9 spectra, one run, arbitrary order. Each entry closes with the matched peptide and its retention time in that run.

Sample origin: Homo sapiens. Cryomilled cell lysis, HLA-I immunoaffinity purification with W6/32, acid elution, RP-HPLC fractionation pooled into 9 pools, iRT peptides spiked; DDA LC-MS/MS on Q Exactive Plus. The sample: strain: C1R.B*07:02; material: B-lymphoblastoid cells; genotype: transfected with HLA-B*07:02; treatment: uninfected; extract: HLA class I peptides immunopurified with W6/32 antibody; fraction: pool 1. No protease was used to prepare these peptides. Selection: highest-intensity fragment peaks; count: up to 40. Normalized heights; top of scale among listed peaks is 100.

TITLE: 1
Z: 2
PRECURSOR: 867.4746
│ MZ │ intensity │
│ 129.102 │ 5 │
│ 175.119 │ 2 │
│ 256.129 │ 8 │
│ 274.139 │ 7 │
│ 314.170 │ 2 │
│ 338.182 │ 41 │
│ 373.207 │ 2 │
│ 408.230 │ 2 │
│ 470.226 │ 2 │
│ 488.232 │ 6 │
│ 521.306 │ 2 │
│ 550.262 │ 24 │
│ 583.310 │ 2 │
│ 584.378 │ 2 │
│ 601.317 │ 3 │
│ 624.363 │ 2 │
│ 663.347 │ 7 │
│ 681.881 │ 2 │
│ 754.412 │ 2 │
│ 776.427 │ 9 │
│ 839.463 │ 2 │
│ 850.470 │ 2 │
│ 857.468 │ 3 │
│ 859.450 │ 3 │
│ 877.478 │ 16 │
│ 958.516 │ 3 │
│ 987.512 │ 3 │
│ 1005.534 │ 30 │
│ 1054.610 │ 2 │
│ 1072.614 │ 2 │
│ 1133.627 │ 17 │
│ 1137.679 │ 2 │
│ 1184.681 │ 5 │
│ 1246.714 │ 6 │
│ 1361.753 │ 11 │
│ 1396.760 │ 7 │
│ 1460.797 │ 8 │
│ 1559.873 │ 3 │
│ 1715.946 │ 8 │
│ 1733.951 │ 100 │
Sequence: SSVVDLKQTIIPDYR, confident
Matched peaks:
- 175.119: y1
- 256.129: b3-H2O
- 274.139: b3
- 314.170: int(VVD)
- 338.182: y2
- 373.207: b4
- 470.226: b5-H2O
- 488.232: b5
- 550.262: y4
- 583.310: b6-H2O
- 601.317: b6
- 663.347: y5
- 776.427: y6
- 839.463: b8-H2O
- 857.468: b8
- 877.478: y7
- 958.516: b9
- 987.512: y8-H2O
- 1005.534: y8
- 1133.627: y9
- 1184.681: b11
- 1246.714: y10
- 1361.753: y11
- 1396.760: b13
- 1460.797: y12
- 1559.873: y13
RT (min): 50.0

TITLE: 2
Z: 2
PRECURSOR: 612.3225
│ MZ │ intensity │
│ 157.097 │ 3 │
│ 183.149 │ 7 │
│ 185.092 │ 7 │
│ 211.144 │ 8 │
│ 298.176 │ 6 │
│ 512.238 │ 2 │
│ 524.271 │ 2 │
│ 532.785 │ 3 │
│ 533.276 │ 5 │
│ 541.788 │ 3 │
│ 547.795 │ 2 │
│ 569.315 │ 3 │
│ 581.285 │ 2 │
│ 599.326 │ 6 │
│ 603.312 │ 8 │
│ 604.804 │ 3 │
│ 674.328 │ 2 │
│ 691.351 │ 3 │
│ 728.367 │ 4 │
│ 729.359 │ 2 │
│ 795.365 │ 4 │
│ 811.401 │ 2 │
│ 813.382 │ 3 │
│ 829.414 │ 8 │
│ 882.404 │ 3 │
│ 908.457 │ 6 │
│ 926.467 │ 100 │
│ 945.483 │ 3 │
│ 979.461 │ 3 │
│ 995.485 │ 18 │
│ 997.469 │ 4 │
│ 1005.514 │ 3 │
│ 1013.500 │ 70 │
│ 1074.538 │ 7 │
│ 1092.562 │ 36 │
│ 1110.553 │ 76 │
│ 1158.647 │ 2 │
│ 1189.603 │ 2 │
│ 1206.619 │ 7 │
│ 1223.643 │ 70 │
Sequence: LPSPTESRHSL, confident
Matched peaks:
- 157.097: int(PS-CO)
- 183.149: a2
- 185.092: int(PS)
- 211.144: b2
- 298.176: b3
- 512.238: int(PSPTE)
- 599.326: y5
- 603.312: prec-H2O++
- 728.367: y6
- 811.401: y7-H2O
- 829.414: y7
- 908.457: y8-H2O
- 926.467: y8
- 995.485: y9-H2O
- 1005.514: b9
- 1013.500: y9
- 1074.538: b10-H2O
- 1110.553: y10
- 1223.643: prec
RT (min): 26.8

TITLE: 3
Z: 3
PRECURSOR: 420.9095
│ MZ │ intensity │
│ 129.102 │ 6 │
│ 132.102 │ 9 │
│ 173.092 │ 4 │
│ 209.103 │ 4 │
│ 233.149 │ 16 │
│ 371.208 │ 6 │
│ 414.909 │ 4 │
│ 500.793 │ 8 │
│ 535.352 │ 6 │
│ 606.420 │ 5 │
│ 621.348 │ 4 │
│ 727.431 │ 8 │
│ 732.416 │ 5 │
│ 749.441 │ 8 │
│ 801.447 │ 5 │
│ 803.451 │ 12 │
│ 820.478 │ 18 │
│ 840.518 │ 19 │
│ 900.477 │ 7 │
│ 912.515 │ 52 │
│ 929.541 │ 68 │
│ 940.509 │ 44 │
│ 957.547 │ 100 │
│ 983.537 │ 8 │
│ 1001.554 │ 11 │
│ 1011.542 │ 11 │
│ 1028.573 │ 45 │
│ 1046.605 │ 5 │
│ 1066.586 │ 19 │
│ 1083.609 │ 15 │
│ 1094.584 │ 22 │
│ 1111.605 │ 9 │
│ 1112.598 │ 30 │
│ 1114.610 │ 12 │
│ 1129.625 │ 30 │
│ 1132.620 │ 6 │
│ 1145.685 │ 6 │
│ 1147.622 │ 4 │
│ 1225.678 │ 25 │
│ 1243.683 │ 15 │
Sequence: KIRHVDAHATL, confident
Matched peaks:
- 132.102: y1
- 173.092: int(AT)
- 209.103: int(AH)
- 233.149: y2
- 414.909: prec-H2O+++
- 732.416: b6-NH3
- 749.441: b6
- 803.451: b7-NH3
- 820.478: b7
- 940.509: b8-NH3
- 1011.542: b9-NH3
- 1028.573: b9
- 1111.605: b10-H2O
- 1112.598: b10-NH3
- 1114.610: y10-H2O
- 1129.625: b10
- 1132.620: y10
RT (min): 20.5

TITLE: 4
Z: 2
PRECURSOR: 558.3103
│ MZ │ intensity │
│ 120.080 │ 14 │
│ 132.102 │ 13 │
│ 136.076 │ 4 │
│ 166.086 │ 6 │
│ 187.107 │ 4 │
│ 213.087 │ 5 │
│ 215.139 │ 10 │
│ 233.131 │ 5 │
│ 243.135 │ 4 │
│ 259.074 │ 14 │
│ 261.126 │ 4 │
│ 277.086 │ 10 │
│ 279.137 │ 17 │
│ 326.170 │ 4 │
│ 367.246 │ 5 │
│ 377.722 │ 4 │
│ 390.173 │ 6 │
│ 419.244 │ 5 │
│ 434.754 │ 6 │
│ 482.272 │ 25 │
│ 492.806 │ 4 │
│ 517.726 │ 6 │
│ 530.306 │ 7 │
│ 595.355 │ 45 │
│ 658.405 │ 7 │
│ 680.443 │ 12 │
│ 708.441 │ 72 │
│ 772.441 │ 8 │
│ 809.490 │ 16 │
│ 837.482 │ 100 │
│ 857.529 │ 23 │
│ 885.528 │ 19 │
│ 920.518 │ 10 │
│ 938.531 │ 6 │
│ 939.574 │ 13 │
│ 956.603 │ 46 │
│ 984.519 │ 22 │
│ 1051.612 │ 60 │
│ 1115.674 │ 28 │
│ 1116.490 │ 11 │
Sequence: RPIDILEM[Oxidation]L, confident
Matched peaks:
- 132.102: y1
- 215.139: y2-CH4SO
- 243.135: int(LE)
- 259.074: int(EM[Oxidation]-H2O)
- 261.126: y2-H2O
- 277.086: int(EM[Oxidation])
- 279.137: y2
- 326.170: int(PID)
- 367.246: b3
- 390.173: y3-H2O
- 419.244: b7++
- 482.272: b4
- 595.355: b5
- 680.443: a6
- 708.441: b6
- 809.490: a7
- 837.482: b7
- 920.518: b8-CH4SO
- 984.519: b8
RT (min): 63.6

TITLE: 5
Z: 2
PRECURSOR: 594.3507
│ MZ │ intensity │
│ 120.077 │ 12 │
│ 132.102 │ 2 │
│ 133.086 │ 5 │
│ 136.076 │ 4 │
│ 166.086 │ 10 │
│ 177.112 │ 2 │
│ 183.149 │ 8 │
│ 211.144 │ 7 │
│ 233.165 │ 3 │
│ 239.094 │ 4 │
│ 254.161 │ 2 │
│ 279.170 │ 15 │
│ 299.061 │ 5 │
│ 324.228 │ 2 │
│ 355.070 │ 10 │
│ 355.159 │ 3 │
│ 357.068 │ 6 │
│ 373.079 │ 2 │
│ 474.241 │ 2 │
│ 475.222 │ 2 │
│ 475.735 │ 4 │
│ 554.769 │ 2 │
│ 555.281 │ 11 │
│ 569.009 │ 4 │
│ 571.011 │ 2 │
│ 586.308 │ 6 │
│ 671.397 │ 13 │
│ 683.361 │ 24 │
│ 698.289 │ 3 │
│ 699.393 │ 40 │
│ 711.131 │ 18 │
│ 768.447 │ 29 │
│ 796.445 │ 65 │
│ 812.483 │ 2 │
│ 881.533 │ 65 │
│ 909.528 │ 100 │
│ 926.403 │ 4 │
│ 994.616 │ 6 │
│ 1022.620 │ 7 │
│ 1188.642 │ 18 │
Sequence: LPRQGFPIIF, confident
Matched peaks:
- 166.086: y1
- 183.149: a2
- 211.144: b2
- 254.161: int(PR)
- 279.170: y2
- 324.228: int(PII)
- 586.308: int(PRQGF)
- 671.397: a6
- 683.361: int(PRQGFP)
- 699.393: b6
- 768.447: a7
- 796.445: b7
- 881.533: a8
- 909.528: b8
- 994.616: a9
- 1022.620: b9
RT (min): 64.0

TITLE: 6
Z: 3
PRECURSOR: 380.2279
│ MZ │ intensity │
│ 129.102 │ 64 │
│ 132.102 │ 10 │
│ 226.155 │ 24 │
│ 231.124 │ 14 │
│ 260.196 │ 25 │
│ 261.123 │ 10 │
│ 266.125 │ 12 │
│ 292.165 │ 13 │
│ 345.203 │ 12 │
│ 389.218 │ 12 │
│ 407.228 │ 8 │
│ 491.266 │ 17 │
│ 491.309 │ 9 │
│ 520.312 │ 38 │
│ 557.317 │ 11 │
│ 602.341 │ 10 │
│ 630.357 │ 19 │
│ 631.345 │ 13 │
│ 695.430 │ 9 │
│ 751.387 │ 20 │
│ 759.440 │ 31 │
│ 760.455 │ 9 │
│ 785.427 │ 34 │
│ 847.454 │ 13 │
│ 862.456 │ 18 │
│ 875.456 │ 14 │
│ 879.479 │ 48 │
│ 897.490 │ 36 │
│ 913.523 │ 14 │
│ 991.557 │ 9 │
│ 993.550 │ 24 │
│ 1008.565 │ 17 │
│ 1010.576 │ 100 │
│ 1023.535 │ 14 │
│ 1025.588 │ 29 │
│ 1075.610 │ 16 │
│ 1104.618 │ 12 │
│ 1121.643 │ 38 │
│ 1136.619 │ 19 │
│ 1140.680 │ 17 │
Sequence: KPKHQPYKL, confident
Matched peaks:
- 132.102: y1
- 226.155: b2
- 260.196: y2
- 261.123: int(PY)
- 266.125: int(HQ)
- 292.165: int(YK)
- 389.218: int(PYK)
- 491.309: b4
- 520.312: y4
- 602.341: b5-NH3
- 631.345: y5-NH3
- 751.387: int(PKHQPY)
- 785.427: y6
- 862.456: b7-NH3
- 879.479: b7
- 913.523: y7
- 993.550: y8-NH3
- 1010.576: y8
RT (min): 18.0

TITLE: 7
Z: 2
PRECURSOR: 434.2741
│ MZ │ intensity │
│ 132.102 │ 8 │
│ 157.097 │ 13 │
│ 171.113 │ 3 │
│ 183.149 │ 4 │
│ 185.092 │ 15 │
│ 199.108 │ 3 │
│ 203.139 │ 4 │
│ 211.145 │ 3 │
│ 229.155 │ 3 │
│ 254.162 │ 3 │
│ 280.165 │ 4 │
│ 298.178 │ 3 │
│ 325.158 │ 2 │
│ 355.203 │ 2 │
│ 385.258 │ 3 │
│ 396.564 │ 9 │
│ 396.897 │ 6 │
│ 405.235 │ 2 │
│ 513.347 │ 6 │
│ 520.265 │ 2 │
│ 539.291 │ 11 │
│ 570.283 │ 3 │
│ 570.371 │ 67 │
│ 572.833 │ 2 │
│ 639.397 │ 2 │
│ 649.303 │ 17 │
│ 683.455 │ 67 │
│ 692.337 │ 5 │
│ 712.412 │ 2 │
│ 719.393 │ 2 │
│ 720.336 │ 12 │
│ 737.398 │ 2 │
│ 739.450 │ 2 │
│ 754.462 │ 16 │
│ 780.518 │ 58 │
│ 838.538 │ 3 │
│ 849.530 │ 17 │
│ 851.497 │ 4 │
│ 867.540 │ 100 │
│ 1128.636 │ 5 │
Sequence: SPLGKRPL, confident
Matched peaks:
- 132.102: y1
- 157.097: a2
- 171.113: int(LG)
- 185.092: b2
- 211.145: y2-H2O
- 229.155: y2
- 254.162: int(RP)
- 280.165: b3-H2O
- 298.178: b3
- 355.203: b4
- 385.258: y3
- 513.347: y4
- 570.371: y5
- 639.397: b6
- 683.455: y6
- 780.518: y7
- 867.540: prec
RT (min): 23.8

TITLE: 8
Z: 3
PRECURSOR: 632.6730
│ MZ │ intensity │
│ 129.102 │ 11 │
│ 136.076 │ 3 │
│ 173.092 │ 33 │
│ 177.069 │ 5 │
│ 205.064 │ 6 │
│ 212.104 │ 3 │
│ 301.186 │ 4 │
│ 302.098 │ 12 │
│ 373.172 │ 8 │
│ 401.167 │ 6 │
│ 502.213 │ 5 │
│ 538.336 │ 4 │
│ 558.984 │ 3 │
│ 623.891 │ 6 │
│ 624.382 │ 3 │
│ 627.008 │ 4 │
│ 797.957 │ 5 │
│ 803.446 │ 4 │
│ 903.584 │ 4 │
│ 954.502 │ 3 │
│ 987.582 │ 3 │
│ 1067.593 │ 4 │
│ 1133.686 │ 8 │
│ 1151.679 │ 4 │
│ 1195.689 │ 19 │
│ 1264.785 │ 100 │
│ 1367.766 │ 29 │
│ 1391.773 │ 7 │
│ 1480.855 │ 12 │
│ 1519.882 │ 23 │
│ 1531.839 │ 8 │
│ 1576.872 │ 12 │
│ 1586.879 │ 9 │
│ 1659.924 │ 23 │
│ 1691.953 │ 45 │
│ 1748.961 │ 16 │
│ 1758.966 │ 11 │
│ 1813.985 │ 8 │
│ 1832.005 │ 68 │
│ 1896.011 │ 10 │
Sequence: M[Oxidation]GPNIYELRTYKLKPG, confident
Matched peaks:
- 136.076: Y immonium
- 173.092: y2
- 177.069: a2
- 205.064: b2
- 301.186: y3
- 538.336: y9++
- 627.008: prec-NH3+++
- 797.957: y13++
- 1367.766: y11
- 1480.855: y12
- 1576.872: y13-H2O
- 1659.924: b14-CH4SO
- 1691.953: y14
- 1748.961: y15
- 1896.011: prec
RT (min): 39.2

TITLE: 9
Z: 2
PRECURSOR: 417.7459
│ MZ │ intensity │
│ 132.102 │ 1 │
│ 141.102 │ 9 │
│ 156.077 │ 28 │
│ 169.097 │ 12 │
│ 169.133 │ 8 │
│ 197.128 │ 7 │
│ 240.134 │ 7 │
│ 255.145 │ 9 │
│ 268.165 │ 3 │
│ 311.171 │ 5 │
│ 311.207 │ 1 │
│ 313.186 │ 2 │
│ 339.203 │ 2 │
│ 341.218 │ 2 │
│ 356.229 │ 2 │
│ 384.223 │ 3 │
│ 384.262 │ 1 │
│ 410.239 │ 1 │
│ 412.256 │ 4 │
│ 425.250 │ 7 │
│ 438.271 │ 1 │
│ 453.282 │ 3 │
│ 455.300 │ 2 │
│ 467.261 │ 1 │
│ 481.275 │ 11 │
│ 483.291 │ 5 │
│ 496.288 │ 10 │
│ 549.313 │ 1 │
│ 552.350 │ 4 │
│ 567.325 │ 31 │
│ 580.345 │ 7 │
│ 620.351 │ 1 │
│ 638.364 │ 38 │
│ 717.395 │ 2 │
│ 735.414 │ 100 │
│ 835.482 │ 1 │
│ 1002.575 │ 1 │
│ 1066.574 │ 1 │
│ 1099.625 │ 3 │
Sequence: VPAAAGLVH, confident
Matched peaks:
- 141.102: int(PA-CO)
- 156.077: y1
- 169.097: int(PA)
- 169.133: a2
- 197.128: b2
- 240.134: int(PAA)
- 255.145: y2
- 268.165: b3
- 311.171: int(PAAA)
- 311.207: a4
- 313.186: int(AAGL)
- 339.203: b4
- 341.218: int(AGLV)
- 410.239: b5
- 425.250: y4
- 467.261: b6
- 481.275: int(PAAAGL)
- 496.288: y5
- 552.350: a7
- 567.325: y6
- 580.345: b7
- 638.364: y7
- 735.414: y8
RT (min): 31.5